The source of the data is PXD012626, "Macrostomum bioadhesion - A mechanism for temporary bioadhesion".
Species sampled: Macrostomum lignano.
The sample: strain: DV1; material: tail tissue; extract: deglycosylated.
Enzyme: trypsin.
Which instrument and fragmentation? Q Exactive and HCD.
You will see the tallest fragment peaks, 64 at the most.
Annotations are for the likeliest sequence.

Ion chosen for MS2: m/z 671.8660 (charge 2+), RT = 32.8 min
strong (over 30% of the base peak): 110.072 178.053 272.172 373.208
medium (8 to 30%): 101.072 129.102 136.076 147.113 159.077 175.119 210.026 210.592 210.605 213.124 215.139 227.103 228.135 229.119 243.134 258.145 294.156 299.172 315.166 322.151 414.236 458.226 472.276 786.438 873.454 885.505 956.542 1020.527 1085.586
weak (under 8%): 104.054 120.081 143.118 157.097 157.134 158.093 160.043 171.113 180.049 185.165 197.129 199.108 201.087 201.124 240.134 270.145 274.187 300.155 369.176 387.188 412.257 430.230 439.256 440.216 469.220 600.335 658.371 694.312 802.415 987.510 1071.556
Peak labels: Q immonium 101.072, y1-H2O 129.102, y1 147.113, b2 159.077, b3-H2O 240.134, b3 258.145, int(VEA) 300.155, int(SVQ) 315.166, b4-H2O 369.176, y3 373.208, b4 387.188, int(VSVQ) 414.236, a5 430.230, b5-H2O 440.216, b5 458.226, y4 472.276, y5 600.335, y7 786.438, y8 885.505, y9 956.542, y10 1085.586
Peptide call: TGVEAVSVQVPEK, probability 99%
Mods: none
Molecular formula: C58H99N15O21
Mass error: +2.6 ppm
Matched intensity: 36%
Protein's organism: Macrostomum lignano
Observed mass: 1341.717 Da
Order not fixed by the main ion series: T1-G2, S7-V8, P11-E12